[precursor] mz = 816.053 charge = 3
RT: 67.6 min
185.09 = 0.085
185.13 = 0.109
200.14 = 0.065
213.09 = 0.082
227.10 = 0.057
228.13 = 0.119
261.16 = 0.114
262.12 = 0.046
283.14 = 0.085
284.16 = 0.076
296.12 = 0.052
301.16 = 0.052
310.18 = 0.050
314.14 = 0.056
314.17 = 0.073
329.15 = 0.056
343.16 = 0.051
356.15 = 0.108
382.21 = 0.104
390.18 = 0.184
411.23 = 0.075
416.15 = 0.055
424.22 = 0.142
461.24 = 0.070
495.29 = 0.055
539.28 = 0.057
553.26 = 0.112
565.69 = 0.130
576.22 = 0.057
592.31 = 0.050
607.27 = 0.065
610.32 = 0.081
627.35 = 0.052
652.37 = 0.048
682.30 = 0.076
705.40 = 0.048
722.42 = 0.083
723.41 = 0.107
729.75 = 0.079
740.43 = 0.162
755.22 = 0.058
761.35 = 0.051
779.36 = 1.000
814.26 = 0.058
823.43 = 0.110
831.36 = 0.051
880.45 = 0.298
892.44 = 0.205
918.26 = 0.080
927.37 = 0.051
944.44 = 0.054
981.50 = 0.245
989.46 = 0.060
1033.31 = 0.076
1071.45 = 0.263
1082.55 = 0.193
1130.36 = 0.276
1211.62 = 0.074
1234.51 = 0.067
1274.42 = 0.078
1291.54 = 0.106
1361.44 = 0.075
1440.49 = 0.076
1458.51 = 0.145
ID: STINDWNIDASFTTGGNLQTYK 0.90
Modifications: none | Elemental formula: C107H160N28O38 | Backbone bonds with an ion: 10 of 21 | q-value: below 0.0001
Peak assignments:
185.09 = 0.085 = ?
185.13 = 0.109 = ?
200.14 = 0.065 = ?
213.09 = 0.082 = ?
227.10 = 0.057 = ?
228.13 = 0.119 = ?
261.16 = 0.114 = ?
262.12 = 0.046 = ?
283.14 = 0.085 = ?
284.16 = 0.076 = b3-H2O
296.12 = 0.052 = ?
301.16 = 0.052 = ?
310.18 = 0.050 = y2
314.14 = 0.056 = ?
314.17 = 0.073 = ?
329.15 = 0.056 = ?
343.16 = 0.051 = ?
356.15 = 0.108 = ?
382.21 = 0.104 = ?
390.18 = 0.184 = ?
411.23 = 0.075 = y3
416.15 = 0.055 = ?
424.22 = 0.142 = ?
461.24 = 0.070 = ?
495.29 = 0.055 = ?
539.28 = 0.057 = y4
553.26 = 0.112 = ?
565.69 = 0.130 = ?
576.22 = 0.057 = ?
592.31 = 0.050 = ?
607.27 = 0.065 = ?
610.32 = 0.081 = ?
627.35 = 0.052 = ?
652.37 = 0.048 = y5
682.30 = 0.076 = ?
705.40 = 0.048 = ?
722.42 = 0.083 = ?
723.41 = 0.107 = ?
729.75 = 0.079 = ?
740.43 = 0.162 = ?
755.22 = 0.058 = ?
761.35 = 0.051 = ?
779.36 = 1.000 = ?
814.26 = 0.058 = ?
823.43 = 0.110 = y7
831.36 = 0.051 = b7
880.45 = 0.298 = y8
892.44 = 0.205 = ?
918.26 = 0.080 = ?
927.37 = 0.051 = ?
944.44 = 0.054 = b8
981.50 = 0.245 = y9
989.46 = 0.060 = ?
1033.31 = 0.076 = ?
1071.45 = 0.263 = ?
1082.55 = 0.193 = y10
1130.36 = 0.276 = ?
1211.62 = 0.074 = y11-H2O
1234.51 = 0.067 = ?
1274.42 = 0.078 = ?
1291.54 = 0.106 = ?
1361.44 = 0.075 = ?
1440.49 = 0.076 = ?
1458.51 = 0.145 = ?

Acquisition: The analysed material came from Maribacter sp. MAR_2009_72. Proteins were cut into peptides with trypsin. Spectra from Q Exactive HF, fragmentation method HCD.